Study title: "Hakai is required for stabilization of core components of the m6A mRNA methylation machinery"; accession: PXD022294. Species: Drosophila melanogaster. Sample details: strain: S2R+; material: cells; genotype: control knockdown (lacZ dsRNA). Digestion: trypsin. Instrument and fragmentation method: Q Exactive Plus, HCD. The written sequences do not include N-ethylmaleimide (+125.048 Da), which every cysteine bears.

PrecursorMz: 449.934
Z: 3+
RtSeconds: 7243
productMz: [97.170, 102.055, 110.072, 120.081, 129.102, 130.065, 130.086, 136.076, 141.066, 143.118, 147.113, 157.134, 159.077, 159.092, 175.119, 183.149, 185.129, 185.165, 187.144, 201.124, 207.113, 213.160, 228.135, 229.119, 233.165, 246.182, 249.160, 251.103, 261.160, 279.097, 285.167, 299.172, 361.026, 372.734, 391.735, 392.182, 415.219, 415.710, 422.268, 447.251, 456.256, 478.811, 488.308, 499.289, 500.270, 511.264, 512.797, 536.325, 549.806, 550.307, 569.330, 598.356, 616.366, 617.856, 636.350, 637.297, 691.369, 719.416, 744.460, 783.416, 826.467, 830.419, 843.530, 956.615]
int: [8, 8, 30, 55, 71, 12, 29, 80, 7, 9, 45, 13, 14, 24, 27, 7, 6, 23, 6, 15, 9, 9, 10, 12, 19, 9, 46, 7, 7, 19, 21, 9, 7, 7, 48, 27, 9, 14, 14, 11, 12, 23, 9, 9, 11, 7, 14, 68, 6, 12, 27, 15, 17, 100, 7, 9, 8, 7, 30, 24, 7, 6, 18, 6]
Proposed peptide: IYDLVKQELVK, near certain
Monoisotopic mass: 1346.7810 Da; Intensity explained: 57%; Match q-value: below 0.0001; Organism: Drosophila melanogaster
Interpreted peaks:
617.856,y10 2+
136.076,imm Y
129.102,y1-H2O
536.325,y9 2+
249.160,a2
147.113,y1
744.460,y6
130.086,y1-NH3
392.182,b3
185.165,int LV-CO
478.811,y8 2+
279.097,int YD
843.530,y7
616.366,y5
201.124,int DL-CO
598.356,y5-H2O
422.268,y7 2+
229.119,int DL
246.182,y2
213.160,int LV
499.289,int KQEL
488.308,y4
102.055,imm E
251.103,int YD-CO
372.734,y6 2+
956.615,y8